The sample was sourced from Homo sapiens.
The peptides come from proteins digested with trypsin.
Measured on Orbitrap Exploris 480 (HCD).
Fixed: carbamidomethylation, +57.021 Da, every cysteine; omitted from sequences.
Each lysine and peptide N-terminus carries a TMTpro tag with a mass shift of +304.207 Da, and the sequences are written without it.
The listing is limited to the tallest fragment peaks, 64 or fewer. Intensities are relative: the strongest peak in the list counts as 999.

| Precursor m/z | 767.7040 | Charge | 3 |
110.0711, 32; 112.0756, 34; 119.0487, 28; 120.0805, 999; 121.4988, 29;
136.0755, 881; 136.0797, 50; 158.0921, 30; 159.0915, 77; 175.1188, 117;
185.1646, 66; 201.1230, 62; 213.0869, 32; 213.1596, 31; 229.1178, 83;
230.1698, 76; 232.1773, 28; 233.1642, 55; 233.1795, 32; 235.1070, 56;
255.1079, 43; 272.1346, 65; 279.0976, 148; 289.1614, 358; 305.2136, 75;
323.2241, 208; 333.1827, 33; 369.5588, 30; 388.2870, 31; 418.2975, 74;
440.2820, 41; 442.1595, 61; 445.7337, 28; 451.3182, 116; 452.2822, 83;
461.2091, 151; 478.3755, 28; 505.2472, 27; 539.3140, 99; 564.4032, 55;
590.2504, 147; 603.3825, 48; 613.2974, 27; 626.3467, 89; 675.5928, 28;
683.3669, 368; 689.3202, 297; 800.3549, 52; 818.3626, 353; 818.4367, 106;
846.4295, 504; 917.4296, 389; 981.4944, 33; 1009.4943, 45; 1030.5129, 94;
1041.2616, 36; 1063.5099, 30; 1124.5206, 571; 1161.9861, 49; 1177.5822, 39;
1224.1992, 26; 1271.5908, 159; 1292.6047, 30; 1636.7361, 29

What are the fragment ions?
ion	m/z
immonium F	120.0805
immonium Y	136.0755
y1-NH3	158.0921
y1	175.1188
internal LV-CO	185.1646
internal VE-CO	201.1230
internal LV	213.1596
internal VE	229.1178
y2-NH3	272.1346
internal YD	279.0976
y2	289.1614
intact tag	305.2136
internal YYD	442.1595
b1	452.2822
y4	461.2091
b2	539.3140
y5	590.2504
b3	626.3467
b4	683.3669
y6	689.3202
y7-H2O	800.3549
y7	818.3626
a5	818.4367
b5	846.4295
y8	917.4296
a6	981.4944
b6	1009.4943
y9	1030.5129
b7	1124.5206
y10	1177.5822
b8	1271.5908
y11	1292.6047

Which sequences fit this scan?
FSSGYYDFLVEVEGDNR
Posterior probability: 99%